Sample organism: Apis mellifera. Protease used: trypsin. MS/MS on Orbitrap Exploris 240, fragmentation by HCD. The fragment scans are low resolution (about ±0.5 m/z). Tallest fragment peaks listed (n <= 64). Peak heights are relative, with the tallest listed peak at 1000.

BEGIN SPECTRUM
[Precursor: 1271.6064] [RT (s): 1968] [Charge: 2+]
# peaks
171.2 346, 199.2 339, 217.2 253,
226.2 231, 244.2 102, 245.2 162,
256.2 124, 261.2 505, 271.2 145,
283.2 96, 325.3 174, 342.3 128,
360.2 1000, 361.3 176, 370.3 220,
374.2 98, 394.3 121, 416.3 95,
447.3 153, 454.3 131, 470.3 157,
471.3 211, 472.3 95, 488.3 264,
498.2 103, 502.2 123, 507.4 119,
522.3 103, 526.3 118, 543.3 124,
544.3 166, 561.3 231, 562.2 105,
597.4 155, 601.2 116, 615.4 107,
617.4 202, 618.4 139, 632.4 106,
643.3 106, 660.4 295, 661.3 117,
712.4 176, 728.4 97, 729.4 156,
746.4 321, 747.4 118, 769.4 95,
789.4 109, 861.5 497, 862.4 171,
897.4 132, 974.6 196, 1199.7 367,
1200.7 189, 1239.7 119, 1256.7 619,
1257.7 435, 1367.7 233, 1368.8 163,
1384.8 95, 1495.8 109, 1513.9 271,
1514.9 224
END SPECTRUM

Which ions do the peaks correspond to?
{"y2": 261.2, "y3": 360.2, "y4": 488.3, "y5": 617.4, "y6": 746.4, "y7": 861.5, "y8": 974.6, "y10": 1199.7, "y11": 1256.7, "y12": 1384.8, "y13": 1513.9, "b2": 199.2, "b3": 256.2, "b4": 370.3, "b7": 729.4, "y2-NH3": 244.2, "y4-H2O": 470.3, "y4-NH3": 471.3, "y6-H2O": 728.4, "y12-NH3": 1367.7, "b6-NH3": 597.4, "b7-NH3": 712.4, "a2": 171.2, "a4 or y3-H2O": 342.3, "y3 isotope": 361.3, "y6 isotope": 747.4, "y7 isotope": 862.4, "y10 isotope": 1200.7, "y11 isotope": 1257.7, "y12-NH3 isotope": 1368.8, "y13 isotope": 1514.9}

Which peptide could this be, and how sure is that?
1. VVGNPFDSNVEQGPQIDEEQVNK | 99%

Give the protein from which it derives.
Aldehyde dehydrogenase, mitochondrial (550687, A0A7M7R7A7), residues 340 to 362.

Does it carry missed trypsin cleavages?
Missed cleavages: none.

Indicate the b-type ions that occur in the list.
b2, b3, b4 and b7.

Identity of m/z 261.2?
That's y2 at m/z 261.2, in other words the last 2 residues (NK), charge 1+.